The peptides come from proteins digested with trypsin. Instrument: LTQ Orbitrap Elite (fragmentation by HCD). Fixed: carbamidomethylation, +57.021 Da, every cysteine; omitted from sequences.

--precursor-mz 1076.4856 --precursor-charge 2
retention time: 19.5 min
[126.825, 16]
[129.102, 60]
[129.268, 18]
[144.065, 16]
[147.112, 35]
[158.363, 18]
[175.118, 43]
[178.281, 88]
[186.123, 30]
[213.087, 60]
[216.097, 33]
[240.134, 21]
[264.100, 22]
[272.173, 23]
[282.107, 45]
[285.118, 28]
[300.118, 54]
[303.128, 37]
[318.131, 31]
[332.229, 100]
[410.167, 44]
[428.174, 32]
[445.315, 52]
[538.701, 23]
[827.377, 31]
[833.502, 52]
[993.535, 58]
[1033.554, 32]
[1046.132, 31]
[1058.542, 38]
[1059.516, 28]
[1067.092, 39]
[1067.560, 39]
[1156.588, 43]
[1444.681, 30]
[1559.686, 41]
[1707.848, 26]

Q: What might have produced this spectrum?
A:
1. (+42.01)-TSSQFDCQYCTSSLIGKK (very strong)

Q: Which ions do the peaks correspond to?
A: y3 = 332.229, y1-H2O = 129.102, b2-H2O = 213.087, y9 = 993.535, b3-H2O = 300.118, y4 = 445.315, y8 = 833.502, y10 = 1156.588, SSQ internal = 303.128, y1 = 147.112, b4-H2O = 428.174, b3 = 318.131, y12 = 1444.681, SSQ-H2O internal = 285.118, b1 = 144.065